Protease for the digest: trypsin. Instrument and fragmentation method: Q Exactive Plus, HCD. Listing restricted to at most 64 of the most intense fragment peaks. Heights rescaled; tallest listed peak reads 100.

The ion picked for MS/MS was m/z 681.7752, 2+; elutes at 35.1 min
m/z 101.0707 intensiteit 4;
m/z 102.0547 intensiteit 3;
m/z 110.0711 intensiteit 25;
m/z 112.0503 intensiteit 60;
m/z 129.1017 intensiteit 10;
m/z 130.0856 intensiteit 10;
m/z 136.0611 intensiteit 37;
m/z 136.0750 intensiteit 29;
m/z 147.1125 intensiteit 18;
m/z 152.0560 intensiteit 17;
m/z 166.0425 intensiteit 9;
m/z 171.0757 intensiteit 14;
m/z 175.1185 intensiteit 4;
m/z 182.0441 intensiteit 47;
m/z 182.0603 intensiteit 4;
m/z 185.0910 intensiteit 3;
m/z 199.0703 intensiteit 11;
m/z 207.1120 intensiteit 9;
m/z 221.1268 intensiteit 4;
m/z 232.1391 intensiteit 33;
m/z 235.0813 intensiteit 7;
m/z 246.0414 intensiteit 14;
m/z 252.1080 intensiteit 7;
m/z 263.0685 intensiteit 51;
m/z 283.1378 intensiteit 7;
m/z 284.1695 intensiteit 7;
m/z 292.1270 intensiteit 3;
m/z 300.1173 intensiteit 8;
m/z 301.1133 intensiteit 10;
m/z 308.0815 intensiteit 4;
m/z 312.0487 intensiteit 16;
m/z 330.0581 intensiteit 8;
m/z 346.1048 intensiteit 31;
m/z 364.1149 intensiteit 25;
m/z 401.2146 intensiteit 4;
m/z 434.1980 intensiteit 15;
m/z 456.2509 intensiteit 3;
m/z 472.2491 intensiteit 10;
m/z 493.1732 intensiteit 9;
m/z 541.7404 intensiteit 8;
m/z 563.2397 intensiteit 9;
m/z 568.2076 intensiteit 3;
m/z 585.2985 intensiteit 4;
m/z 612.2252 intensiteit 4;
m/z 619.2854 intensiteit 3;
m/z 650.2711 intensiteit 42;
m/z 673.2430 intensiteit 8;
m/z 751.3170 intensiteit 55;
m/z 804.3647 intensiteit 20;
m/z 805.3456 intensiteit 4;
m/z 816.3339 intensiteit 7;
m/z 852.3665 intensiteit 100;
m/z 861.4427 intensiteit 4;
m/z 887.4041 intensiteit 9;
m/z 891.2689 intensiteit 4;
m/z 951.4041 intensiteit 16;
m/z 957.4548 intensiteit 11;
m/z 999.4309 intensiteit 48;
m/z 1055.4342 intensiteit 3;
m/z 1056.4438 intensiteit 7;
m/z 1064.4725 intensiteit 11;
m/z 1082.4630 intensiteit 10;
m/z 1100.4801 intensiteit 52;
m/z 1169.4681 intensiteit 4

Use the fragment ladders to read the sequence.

The precursor sits at m/z 681.7752 with charge 2+, so the neutral mass is 1361.536 Da.

y series read C-terminus first; origin at water plus a proton (19.018):
y1 175.1185: +156.1007 = R
y2 232.1391: +57.0206 = G
y4 434.1980: +202.0589 = a mass that would fit A + M, or C + V, or D + S
y5 563.2397: +129.0417 = E
y6 650.2711: +87.0314 = S
y7 751.3170: +101.0459 = T
y8 852.3665: +101.0495 = T
y9 999.4309: +147.0644 = F
y10 1100.4801: +101.0492 = T
MH+ exceeds the last y ion by 262.06, corresponding to a mass that would fit D + M(+15.99), or M + M

b series, read from the N-terminus, starting from a proton (1.007):
b2 263.0685: +262.0612 = a mass that would fit D + M(+15.99), or M + M
b3 364.1149: +101.0464 = T
b5 612.2252: +248.1103 = a mass that would fit F + T

These singly charged ions give only part of the sequence: [gap 262.0612]TFTTSE[gap 202.0589]GR.

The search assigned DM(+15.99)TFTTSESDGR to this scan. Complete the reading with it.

262.0612 = DM(+15.99) (calculated 262.062)
202.0589 = SD (calculated 202.059)
The peptide's calculated mass is 1361.541 Da.

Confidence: 99%
Annotated peaks: 175.1185: y1; 232.1391: y2; 434.1980: y4; 563.2397: y5; 650.2711: y6; 751.3170: y7; 852.3665: y8; 999.4309: y9; 1100.4801: y10; 263.0685: b2; 364.1149: b3; 612.2252: b5; 1082.4630: y10-H2O; 541.7404: y10-H2O^2+; 199.0703: b2-CH4SO; 300.1173: b3-CH4SO; 346.1048: b3-H2O; 493.1732: b4-H2O; 102.0547: E immonium